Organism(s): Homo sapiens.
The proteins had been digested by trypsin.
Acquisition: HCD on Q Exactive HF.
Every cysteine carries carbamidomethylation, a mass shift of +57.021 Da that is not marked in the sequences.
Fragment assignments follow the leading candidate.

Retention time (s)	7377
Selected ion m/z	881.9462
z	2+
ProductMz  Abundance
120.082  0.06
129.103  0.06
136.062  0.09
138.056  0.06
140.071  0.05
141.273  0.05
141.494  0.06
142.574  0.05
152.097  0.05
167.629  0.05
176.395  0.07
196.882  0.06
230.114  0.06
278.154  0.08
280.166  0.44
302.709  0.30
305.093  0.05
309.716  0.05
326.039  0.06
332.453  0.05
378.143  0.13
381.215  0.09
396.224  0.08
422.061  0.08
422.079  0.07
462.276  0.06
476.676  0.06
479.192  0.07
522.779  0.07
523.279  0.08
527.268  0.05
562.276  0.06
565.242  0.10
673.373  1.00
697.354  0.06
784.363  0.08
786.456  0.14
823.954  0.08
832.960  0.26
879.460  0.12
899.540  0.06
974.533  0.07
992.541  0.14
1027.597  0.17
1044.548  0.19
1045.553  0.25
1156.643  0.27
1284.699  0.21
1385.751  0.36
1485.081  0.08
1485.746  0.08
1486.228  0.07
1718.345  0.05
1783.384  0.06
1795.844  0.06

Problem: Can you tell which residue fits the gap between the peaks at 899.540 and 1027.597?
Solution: Subtraction gives 128.057, which matches the residue mass of glutamine (Q) (128.059).

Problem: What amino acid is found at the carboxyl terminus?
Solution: The residue is lysine (K).

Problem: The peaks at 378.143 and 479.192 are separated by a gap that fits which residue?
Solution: The interval measures 101.049 and matches threonine (T), residue mass 101.048.

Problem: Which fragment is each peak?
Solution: {"y2 +MK": 278.154, "y4 +LA": 462.276, "y6 +PN": 673.373, "y7 +I": 786.456, "y8 +L": 899.540, "y9 +Q": 1027.597, "y10 +E": 1156.643, "y11 +Q": 1284.699, "y12 +T": 1385.751, "b3 +S[Phospho]PL": 378.143, "b4 +T": 479.192, "b13": 1485.746, "y1-H2O": 129.103, "b3-H3PO4": 280.166, "b4-H3PO4": 381.215, "b8-H3PO4": 879.460, "b9-H3PO4": 992.541, "precursor-H3PO4²⁺": 832.960, "internal TQ": 230.114, "internal PNLA": 396.224, "internal PNLAM": 527.268, "internal PLTQEQ": 697.354}

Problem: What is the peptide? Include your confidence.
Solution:
- S[Phospho]PLTQEQLIPNLAMK (high, 99%)

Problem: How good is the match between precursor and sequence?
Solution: From the calculated m/z, 881.9441, an error of +2.4 ppm follows.

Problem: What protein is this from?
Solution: E3 ubiquitin-protein ligase CHIP (STUB1, Q9UNE7), residues 273 to 287.

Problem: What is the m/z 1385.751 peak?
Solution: That's y12 at m/z 1385.751, in other words the last 12 residues (TQEQLIPNLAMK), charge 1+.

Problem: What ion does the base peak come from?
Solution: At m/z 673.373 the ion is y6, which denotes the last 6 residues (PNLAMK), charge 1+.